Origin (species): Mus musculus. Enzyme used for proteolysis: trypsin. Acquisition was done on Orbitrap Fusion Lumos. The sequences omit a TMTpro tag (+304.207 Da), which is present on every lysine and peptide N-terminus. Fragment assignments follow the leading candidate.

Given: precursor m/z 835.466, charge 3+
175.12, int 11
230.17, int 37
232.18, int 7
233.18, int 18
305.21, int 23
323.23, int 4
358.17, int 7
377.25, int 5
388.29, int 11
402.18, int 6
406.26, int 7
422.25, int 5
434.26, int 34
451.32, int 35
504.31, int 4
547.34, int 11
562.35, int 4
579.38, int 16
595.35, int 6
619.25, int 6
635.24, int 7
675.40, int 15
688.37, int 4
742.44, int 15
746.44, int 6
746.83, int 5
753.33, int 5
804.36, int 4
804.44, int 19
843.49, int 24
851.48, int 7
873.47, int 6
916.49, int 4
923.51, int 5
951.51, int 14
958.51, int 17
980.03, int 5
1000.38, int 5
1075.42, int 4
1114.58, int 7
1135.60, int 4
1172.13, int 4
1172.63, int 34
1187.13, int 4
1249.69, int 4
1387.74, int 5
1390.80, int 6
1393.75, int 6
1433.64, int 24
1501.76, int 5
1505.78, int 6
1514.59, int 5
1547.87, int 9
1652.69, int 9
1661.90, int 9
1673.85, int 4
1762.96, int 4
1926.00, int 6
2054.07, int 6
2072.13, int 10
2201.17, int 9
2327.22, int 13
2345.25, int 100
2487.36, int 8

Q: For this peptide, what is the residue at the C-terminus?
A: It is lysine (K).

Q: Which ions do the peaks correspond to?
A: 451.32 (y1), 434.26 (b1), 843.49 (y4), 305.21 (tag ion), 804.44 (b4), 958.51 (y5), 579.38 (y2), 742.44 (y3), 675.40 (b3), 951.51 (b5), 547.34 (b2), 1661.90 (b8), 1114.58 (b6), 406.26 (a1), 1926.00 (b10), 2054.07 (b11), 873.47 (b9-NH3²⁺), 422.25 (y4²⁺), 562.35 (y2-NH3), 1762.96 (b9)

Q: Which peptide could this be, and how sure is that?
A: ELQEFYKDTYQK
Est. probability: 99%
Lower-ranked matches: nothing close

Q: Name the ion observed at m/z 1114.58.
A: The annotation at m/z 1114.58 is b6, which stands for the first 6 residues (ELQEFY), charge 1+.

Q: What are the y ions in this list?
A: y1, y2, y3, y4 and y5.

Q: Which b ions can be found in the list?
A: b1, b2, b3, b4, b5, b6, b8, b9, b10 and b11.